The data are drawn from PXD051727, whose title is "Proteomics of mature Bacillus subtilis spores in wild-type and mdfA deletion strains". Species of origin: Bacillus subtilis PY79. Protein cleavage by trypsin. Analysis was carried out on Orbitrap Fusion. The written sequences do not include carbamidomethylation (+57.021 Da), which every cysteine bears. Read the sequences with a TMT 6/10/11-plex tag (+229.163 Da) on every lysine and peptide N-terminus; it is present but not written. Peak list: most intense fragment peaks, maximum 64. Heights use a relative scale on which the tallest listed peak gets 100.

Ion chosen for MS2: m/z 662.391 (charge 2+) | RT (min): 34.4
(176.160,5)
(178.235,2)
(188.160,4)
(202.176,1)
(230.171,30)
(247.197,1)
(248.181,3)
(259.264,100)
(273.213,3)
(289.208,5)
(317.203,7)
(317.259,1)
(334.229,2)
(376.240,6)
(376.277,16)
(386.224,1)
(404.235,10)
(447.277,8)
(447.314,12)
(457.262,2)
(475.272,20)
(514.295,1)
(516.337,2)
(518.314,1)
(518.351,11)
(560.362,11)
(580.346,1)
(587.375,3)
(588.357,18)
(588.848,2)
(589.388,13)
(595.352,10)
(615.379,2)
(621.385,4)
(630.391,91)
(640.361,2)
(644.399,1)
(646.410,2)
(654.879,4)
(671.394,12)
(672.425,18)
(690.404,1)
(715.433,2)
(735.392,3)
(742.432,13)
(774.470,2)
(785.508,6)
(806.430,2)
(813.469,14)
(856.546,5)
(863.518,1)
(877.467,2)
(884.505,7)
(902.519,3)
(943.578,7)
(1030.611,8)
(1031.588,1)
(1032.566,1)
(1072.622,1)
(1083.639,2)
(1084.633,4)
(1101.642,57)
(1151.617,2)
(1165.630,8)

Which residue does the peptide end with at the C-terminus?
K, that is, lysine.

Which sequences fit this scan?
SSALM(+15.99)AAAK [almost certain]

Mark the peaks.
intact tag 230.17
a1 289.21
b1 317.20
a2 376.24
y1 376.28
b2-H2O 386.22
b2 404.24
a3 447.28
y2 447.31
b3-H2O 457.26
b3 475.27
y3 518.35
a4 560.36
b4 588.36
y4 589.39
precursor-CH4SO++ 630.39
b5-CH4SO 671.39
y5-CH4SO 672.43
b5 735.39
b6-CH4SO 742.43
y6-CH4SO 785.51
b6 806.43
b7-CH4SO 813.47
y7-CH4SO 856.55
b7 877.47
b8-CH4SO 884.51
y8-CH4SO 943.58

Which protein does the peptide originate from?
Uncharacterized transporter YdbO (ydbO, P96610), residues 145 to 153.

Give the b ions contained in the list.
b1, b2, b3, b4, b5, b6 and b7.

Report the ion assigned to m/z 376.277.
m/z 376.277, ion y1, the last residue (K), charge 1+.

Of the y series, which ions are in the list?
y1, y2, y3 and y4.